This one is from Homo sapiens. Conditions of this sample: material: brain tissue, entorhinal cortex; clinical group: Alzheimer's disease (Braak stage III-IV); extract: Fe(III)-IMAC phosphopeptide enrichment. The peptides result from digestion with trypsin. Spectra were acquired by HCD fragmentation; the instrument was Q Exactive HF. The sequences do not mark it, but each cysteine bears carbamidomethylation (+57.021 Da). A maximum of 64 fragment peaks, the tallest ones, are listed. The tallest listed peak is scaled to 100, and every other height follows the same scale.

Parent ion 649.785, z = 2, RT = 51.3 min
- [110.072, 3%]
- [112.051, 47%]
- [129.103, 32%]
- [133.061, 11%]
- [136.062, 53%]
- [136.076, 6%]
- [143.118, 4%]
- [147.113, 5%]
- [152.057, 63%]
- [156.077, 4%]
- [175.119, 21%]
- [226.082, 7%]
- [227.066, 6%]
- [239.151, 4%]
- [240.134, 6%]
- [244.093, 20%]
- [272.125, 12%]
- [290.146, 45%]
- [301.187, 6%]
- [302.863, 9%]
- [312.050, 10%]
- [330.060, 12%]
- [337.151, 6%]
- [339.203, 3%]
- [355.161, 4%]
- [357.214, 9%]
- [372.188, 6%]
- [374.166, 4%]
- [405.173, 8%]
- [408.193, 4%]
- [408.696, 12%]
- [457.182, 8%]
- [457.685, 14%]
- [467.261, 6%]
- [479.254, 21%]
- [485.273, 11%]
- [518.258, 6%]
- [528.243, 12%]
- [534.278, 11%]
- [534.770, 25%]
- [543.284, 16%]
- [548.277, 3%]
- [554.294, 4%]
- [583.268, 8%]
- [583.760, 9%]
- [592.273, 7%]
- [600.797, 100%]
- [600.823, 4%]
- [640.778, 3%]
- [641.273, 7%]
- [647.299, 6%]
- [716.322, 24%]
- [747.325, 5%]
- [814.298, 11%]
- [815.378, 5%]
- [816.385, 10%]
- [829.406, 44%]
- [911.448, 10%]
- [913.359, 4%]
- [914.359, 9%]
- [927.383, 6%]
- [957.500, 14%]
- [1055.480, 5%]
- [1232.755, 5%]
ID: DQKLS[+79.9663]ELDDR
Assignment confidence: very high, 99%
Modified residues: phosphorylation on S5; Theoretical neutral mass: 1297.5551 Da; Intensity explained: 51%; Cleavages seen: 9 of 9; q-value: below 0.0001; Observed mass: 1297.555 Da
Identified fragments:
- y(1), 175.12
- y(2), 290.15
- y(3), 405.17
- y(4), 518.26
- y(5), 647.30
- y(6), 814.30
- y(7), 927.38
- y(8), 1055.48
- y(8)^2+, 528.24
- y(9)^2+, 592.27
- b(2), 244.09
- b(3), 372.19
- b(4), 485.27
- y(6)-H3PO4, 716.32
- y(7)-H3PO4, 829.41
- y(8)-H3PO4, 957.50
- y(8)-H3PO4^2+, 479.25
- y(9)-H3PO4^2+, 543.28
- y(9)-H2O^2+, 583.27
- y(9)-NH3^2+, 583.76
- b(2)-H2O, 226.08
- b(2)-NH3, 227.07
- b(3)-NH3, 355.16
- b(4)-H2O, 467.26
- b(5)-H3PO4, 554.29
- b(8)-H3PO4, 911.45
- p-H3PO4^2+, 600.80
- p-H2O^2+, 640.78
- p-NH3^2+, 641.27